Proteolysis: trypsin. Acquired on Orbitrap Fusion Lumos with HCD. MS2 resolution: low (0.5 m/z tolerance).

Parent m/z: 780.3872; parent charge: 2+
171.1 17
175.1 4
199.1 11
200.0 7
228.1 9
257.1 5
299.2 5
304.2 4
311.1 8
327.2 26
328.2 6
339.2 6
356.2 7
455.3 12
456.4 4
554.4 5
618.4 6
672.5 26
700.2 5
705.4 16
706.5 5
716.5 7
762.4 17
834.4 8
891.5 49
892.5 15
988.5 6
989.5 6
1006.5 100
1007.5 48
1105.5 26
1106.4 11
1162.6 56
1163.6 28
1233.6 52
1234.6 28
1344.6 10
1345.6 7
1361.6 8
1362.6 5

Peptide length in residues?
Its length is 15 residues.

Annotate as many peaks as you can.
m/z 175.1: y1+ +R
m/z 304.2: y2+ +E
m/z 618.4: y5+ +SQV
m/z 705.4: y6+ +S
m/z 834.4: y7+ +E
m/z 891.5: y8+ +G
m/z 1006.5: y9+ +D
m/z 1105.5: y10+ +V
m/z 1162.6: y11+ +G
m/z 1233.6: y12+ +A
m/z 1361.6: y13+ +Q
m/z 199.1: b2+ +VV
m/z 327.2: b3+ +Q
m/z 455.3: b5+ +AG
m/z 554.4: b6+ +V
m/z 988.5: y9-H2O+
m/z 1344.6: y13-NH3+
m/z 672.5: y13-H2O++
m/z 171.1: a2+
m/z 299.2: a3+
m/z 456.4: b5+ isotope
m/z 706.5: y6+ isotope
m/z 892.5: y8+ isotope
m/z 1007.5: y9+ isotope
m/z 1106.4: y10+ isotope
m/z 1163.6: y11+ isotope
m/z 1234.6: y12+ isotope
m/z 1345.6: y13-NH3+ isotope
m/z 1362.6: y13+ isotope

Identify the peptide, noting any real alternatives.
VVQAGVDGESSQVER 99%

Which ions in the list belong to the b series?
b2, b3, b5 and b6.

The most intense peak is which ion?
The identity of the m/z 1006.5 peak is y9+: the last 9 residues (DGESSQVER), charge 1+.

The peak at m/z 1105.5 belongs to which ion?
At m/z 1105.5: y10+, corresponding to the last 10 residues (VDGESSQVER), charge 1+.